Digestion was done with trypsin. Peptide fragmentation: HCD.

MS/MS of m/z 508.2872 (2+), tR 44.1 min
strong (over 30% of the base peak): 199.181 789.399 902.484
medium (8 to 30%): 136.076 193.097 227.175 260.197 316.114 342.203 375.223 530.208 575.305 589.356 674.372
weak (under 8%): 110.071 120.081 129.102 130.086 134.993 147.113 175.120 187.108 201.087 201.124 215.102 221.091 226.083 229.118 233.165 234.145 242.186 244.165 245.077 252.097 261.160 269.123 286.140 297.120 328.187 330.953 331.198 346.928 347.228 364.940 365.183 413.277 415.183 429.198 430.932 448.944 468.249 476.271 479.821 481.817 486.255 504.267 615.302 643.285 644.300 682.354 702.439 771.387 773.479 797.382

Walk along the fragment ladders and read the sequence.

Neutral precursor mass: 1014.560 Da, from m/z 508.2872 at charge 2+.

y-ion series, C-terminus onward, starting at 19.018 (water plus a proton):
y1 147.113: +128.095 = K
y2 260.197: +113.084 = L/I
y3 375.223: +115.026 = D
y4 504.267: +129.044 = perhaps E
y5 575.305: +71.038 = A
y6 674.372: +99.067 = V
y7 789.399: +115.027 = D
y8 902.484: +113.085 = L/I
Beyond the last y ion, up to the whole peptide (MH+): 113.08 = L/I

With a proton (1.007) as the starting point, the b ladder from the N-terminus reads:
b2 227.175: +226.168 = perhaps L/I + L/I
b3 342.203: +115.028 = D

So far the sequence reads LLDVA[129.044 Da]DLK, with masses in place of the unread parts. Mass does not tell L from I, so L stands for either.

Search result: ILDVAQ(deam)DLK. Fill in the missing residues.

Q(deam) weighs 129.043, for the gap of 129.044.
Calculated mass 1014.560 Da; observed 1014.560 Da.

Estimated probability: 99%
Peak identities: 129.10: y1-H2O, 130.09: y1-NH3, 147.11: y1, 187.11: internal-DV-CO, 199.18: a2, 201.09: internal-AQ(deam), 201.12: internal-LD-CO, 215.10: internal-DV, 227.18: b2, 229.12: internal-LD, 242.19: y2-H2O, 245.08: internal-Q(deam)D, 260.20: y2, 286.14: internal-DVA, 316.11: internal-AQ(deam)D, 328.19: internal-LDV, 342.20: b3, 375.22: y3, 415.18: internal-DVAQ(deam), 429.20: internal-AQ(deam)DL, 486.26: y4-H2O, 504.27: y4, 575.31: y5, 674.37: y6, 771.39: y7-H2O, 789.40: y7, 902.48: y8
Probable co-eluting peptide: ENALLELSK, 2+, precursor 508.79. Ions: 234.15: y2, 347.23: y3, 476.27: y4, 589.36: y5, 702.44: y6, 773.48: y7